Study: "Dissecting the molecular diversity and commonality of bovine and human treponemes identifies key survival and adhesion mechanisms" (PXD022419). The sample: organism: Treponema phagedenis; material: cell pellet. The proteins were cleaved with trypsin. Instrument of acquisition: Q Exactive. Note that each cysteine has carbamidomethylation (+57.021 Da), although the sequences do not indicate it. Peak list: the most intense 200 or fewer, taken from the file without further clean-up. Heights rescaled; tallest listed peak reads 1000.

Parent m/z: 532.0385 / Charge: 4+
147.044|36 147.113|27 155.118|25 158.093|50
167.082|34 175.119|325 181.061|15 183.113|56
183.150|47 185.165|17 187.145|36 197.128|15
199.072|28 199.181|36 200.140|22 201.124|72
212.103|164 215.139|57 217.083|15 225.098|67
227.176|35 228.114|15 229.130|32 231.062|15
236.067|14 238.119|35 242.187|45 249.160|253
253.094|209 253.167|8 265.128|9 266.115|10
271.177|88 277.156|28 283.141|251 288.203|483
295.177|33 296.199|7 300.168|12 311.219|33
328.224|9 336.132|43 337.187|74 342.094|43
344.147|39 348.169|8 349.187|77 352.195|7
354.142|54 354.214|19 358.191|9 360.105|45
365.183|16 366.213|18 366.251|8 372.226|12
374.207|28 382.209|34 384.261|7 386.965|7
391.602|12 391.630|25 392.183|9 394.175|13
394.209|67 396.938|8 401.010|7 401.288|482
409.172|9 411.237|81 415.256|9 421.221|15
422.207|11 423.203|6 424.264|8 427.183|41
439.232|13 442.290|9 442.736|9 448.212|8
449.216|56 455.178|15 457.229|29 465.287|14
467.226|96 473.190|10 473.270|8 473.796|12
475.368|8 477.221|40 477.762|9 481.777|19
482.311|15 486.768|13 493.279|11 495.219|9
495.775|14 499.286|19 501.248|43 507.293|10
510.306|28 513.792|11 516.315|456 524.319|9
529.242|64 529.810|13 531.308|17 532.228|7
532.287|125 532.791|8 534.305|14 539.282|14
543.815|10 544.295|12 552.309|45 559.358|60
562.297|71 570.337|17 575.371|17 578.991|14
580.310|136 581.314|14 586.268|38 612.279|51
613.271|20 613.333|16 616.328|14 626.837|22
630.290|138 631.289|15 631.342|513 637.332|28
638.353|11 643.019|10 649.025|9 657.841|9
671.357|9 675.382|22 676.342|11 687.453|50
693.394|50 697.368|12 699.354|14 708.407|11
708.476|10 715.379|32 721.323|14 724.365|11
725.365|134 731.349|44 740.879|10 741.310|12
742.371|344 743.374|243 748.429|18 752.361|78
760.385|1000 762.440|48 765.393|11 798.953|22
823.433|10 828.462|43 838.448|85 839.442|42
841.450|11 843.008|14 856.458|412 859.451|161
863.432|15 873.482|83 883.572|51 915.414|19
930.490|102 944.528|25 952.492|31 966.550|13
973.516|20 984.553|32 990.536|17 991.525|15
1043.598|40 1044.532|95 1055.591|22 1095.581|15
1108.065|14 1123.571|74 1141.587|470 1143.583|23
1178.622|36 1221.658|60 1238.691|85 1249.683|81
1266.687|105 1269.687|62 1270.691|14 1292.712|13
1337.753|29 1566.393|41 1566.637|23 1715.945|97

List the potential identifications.
* YIDHTLLKPNAVEDDIIR (confidence 99%)

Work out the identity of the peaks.
| m/z | ion |
|---|---|
| 760.385 | y6 |
| 631.342 | y5 |
| 288.203 | y2 |
| 401.288 | y3 |
| 1141.587 | y10 |
| 516.315 | y4 |
| 856.458 | b7 |
| 742.371 | y6-H2O |
| 175.119 | y1 |
| 249.160 | a2 |
| 283.141 | PNA internal |
| 743.374 | y6-H2O+i |
| 253.094 | DH internal |
| 212.103 | PN internal |
| 859.451 | y7 |
| 630.290 | b5 |
| 725.365 | b6-H2O |
| 1266.687 | b11 |
| 930.490 | y8 |
| 1715.945 | y15-H2O |
| 467.226 | IDHT internal |
| 1044.532 | y9 |
| 271.177 | y2-NH3 |
| 838.448 | b7-H2O |
| 1238.691 | a11 |
| 411.237 | KPNA internal |
| 1123.571 | y10-H2O |
| 562.297 | y10-H2O^2 |
| 225.098 | DH-CO internal |
| 529.242 | b4 |
| 1269.687 | y11 |
| 215.139 | TL internal |
| 354.142 | DHT internal |
| 612.279 | b5-H2O |
| 158.093 | y1-NH3 |
| 360.105 | EDD internal |
| 242.187 | LK internal |
| 336.132 | DHT-H2O internal |
| 342.094 | EDD-H2O internal |
| 501.248 | a4 |
| 828.462 | a7 |
| 344.147 | VED internal |
| 187.145 | TL-CO internal |
| 199.181 | LL-CO internal |
| 1178.622 | b10-NH3 |
| 227.176 | LL internal |
| 382.209 | PNAV internal |
| 984.553 | b8 |
| 457.229 | DDII internal |
| 277.156 | b2 |
| 798.953 | y14^2 |
| 626.837 | y11-NH3^2 |
| 499.286 | y13^3 |
| 748.429 | y13^2 |
| 613.333 | y5-H2O |
| 231.062 | DD internal |
| 631.289 | b5+i |
| 421.221 | y7-H2O^2 |
| 197.128 | TL-H2O internal |
| 1270.691 | y11+i |
| 966.550 | b8-H2O |
| 841.450 | y7-H2O |
| 473.190 | EDDI internal |
| 328.224 | TLL internal |
| 392.183 | b3 |
| 384.261 | y3-NH3 |
| 352.195 | HTL internal |

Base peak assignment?
m/z 760.385 is labelled y6, which refers to the last 6 residues (EDDIIR), charge 1+.

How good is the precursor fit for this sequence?
Theoretical m/z = 532.0377, thus error = +1.6 ppm.

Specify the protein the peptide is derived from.
Deoxyribose-phosphate aldolase (deoC, A0A0B7GYM3, Treponema phagedenis), residues 6 to 23.

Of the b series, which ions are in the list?
b2, b3, b4, b5, b7, b8 and b11.